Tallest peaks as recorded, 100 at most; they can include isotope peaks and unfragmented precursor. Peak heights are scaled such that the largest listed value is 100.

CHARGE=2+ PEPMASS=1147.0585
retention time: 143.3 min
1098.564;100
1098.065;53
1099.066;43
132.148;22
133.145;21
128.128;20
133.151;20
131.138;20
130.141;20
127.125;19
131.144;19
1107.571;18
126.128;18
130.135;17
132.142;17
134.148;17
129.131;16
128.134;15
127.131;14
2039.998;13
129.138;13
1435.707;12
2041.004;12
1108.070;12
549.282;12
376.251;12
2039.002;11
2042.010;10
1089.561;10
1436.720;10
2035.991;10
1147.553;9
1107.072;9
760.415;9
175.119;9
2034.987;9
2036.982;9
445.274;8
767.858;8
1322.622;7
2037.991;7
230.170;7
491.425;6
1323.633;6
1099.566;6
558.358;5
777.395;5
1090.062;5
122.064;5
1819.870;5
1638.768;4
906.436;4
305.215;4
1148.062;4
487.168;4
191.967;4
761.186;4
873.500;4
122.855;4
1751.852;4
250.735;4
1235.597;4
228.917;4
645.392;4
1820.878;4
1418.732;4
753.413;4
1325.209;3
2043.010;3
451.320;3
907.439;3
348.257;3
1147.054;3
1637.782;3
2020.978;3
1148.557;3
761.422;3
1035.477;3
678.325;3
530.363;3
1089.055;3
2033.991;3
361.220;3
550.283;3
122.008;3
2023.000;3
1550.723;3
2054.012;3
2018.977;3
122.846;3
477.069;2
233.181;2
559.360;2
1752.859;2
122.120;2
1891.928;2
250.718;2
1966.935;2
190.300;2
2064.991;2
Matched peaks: 175.119 y1 | 361.220 y3 | 549.282 y5 | 678.325 y6 | 777.395 y7 | 906.436 y8 | 1035.477 y9 | 1235.597 y11 | 1322.622 y12 | 1435.707 y13 | 1550.723 y14 | 1637.782 y15 | 376.251 b1 | 1819.870 y17-H3PO4 | 445.274 b2-H3PO4 | 558.358 b3-H3PO4 | 645.392 b4-H3PO4 | 760.415 b5-H3PO4 | 873.500 b6-H3PO4 | 1418.732 b11-H3PO4 | 348.257 a1 | 1098.065 p-H3PO4++ | 1147.054 p++ | 305.215 whole tag | 126.128 reporter ion | 127.125 reporter ion | 127.131 reporter ion | 128.128 reporter ion | 128.134 reporter ion | 129.131 reporter ion | 129.138 reporter ion | 130.135 reporter ion | 130.141 reporter ion | 131.138 reporter ion | 131.144 reporter ion | 132.142 reporter ion | 132.148 reporter ion | 133.145 reporter ion | 133.151 reporter ion | 134.148 reporter ion | 550.283 y5 isotope | 559.360 b3-H3PO4 isotope | 761.422 b5-H3PO4 isotope | 907.439 y8 isotope | 1098.564 p-H3PO4++ isotope | 1099.066 p-H3PO4++ 2nd isotope | 1099.566 p-H3PO4++ 3rd isotope | 1323.633 y12 isotope | 1436.720 y13 isotope | 1820.878 y17-H3PO4 isotope
Best hit: (+304.21)-AS(+79.97)LSDLSSLEEVEGMSVR
Chance of being right: 99%
Close rivals: none
Calculated monoisotopic mass: 2292.0881 Da
Precursor error: +6.3 ppm
Explained intensity: 71%
Bonds covered: 13 of 17
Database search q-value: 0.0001
From protein: E3 ubiquitin-protein ligase RNF34 (Rnf34, Q99KR6)
Protein's organism: Mus musculus
Neutral mass: 2292.102 Da
Order taken from the database: S2-L3, S8-L9, G14-M15, S16-V17

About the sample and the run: Sample source (organism): Mus musculus. Conditions of this sample: material: whole brain; time: postnatal day 21; extract: phosphopeptide immunoaffinity enrichment. The enzyme used for digestion was trypsin. The measurements used Orbitrap Fusion as the mass spectrometer and HCD for fragmentation.